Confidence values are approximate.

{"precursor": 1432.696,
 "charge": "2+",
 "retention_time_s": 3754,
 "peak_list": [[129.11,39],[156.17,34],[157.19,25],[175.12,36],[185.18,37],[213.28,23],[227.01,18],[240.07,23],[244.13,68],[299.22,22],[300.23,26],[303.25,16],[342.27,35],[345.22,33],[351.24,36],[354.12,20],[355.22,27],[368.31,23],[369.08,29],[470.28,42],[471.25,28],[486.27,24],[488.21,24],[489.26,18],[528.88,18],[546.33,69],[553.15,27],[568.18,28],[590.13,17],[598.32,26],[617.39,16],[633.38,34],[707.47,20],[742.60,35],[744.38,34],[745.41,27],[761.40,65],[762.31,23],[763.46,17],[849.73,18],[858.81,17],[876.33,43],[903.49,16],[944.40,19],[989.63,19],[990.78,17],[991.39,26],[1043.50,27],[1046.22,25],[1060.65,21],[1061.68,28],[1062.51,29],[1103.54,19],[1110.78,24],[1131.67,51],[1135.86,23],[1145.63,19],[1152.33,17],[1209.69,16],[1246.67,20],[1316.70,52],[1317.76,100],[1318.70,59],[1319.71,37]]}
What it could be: {"VNQQQADKMTSGQGFIAALDQSGGSTPK": "99%"}
Molecular formula: C119H194N36O44S
Monoisotopic mass: 2863.3770 Da
Matched intensity: 34%
Bond coverage: 14 of 27
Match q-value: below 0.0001
Protein's organism: Mycolicibacterium smegmatis
Observed mass: 2863.377 Da
Fragment assignments:
ion	m/z
y1-H2O	129.11
y2	244.13
b3	342.27
y3	345.22
b4	470.28
y5	489.26
y6	546.33
b5	598.32
y7	633.38
y8-NH3	744.38
y8	761.40
y8 13C	762.31
y9	876.33
y10	989.63
b9	1043.50
y11	1060.65
y12	1131.67

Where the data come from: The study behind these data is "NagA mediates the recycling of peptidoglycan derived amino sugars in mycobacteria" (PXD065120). The sample originates from Mycolicibacterium smegmatis. Sample details: material: whole cells; medium: Middlebrook 7H9; time: mid-exponential phase (OD600 0.8); genotype: wild type. Proteolysis was carried out with trypsin. The instrument used was Orbitrap Fusion. Fragment tolerance: 0.5 m/z.